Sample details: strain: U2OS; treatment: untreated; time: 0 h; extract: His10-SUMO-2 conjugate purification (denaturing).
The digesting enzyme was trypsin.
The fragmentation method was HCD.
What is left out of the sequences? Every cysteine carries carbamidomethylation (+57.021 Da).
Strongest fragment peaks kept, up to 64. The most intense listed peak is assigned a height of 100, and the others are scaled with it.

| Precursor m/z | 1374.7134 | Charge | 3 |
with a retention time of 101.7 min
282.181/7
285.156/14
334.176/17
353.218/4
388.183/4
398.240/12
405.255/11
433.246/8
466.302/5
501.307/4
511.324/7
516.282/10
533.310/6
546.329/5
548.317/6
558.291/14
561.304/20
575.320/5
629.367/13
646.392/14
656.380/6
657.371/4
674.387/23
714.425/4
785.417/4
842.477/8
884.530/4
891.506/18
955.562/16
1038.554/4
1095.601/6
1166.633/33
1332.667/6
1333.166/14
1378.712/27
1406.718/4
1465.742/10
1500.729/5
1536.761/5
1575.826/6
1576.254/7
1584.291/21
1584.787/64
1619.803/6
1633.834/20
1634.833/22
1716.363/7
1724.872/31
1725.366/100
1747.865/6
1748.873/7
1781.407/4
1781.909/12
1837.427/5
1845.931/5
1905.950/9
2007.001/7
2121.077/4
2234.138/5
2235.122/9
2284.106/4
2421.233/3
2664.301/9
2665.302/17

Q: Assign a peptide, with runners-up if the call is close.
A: YLGVQLPLAPATSFPFWNLTGTNPASPDAGFPFVSRTGK
Conf.: 0.99
Other possibilities: n/a

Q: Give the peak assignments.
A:
m/z 282.181: internal-PLA
m/z 285.156: internal-GVQ
m/z 334.176: b3
m/z 353.218: internal-LAPA
m/z 398.240: internal-LGVQ
m/z 433.246: b4
m/z 533.310: a5
m/z 548.317: y5
m/z 561.304: b5
m/z 629.367: y6-H2O
m/z 646.392: a6
m/z 656.380: b6-H2O
m/z 674.387: b6
m/z 884.530: b8
m/z 891.506: y8
m/z 955.562: b9
m/z 1095.601: y10
m/z 1166.633: y11
m/z 1332.667: y25 2+
m/z 1333.166: y25 2+ M+1
m/z 1378.712: y13
m/z 1465.742: y14
m/z 1584.291: y30 2+
m/z 1584.787: y30 2+ M+1
m/z 1619.803: y31 2+
m/z 1633.834: y16
m/z 1634.833: y16 M+1
m/z 1716.363: y33-NH3 2+
m/z 1724.872: y33 2+
m/z 1725.366: y33 2+ M+1
m/z 1747.865: y17
m/z 1748.873: y17 M+1
m/z 1781.407: y34 2+
m/z 1781.909: y34 2+ M+1
m/z 1905.950: y19
m/z 2007.001: y20
m/z 2234.138: y22
m/z 2664.301: y25
m/z 2665.302: y25 M+1

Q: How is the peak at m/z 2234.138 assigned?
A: Peak at m/z 2234.138, assigned y22: the last 22 residues (NLTGTNPASPDAGFPFVSRTGK), charge 1+.

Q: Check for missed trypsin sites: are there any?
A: Yes; the enzyme missed 1, after R36.

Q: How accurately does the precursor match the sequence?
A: The error is +3.2 ppm, given a calculated m/z of 1374.7090.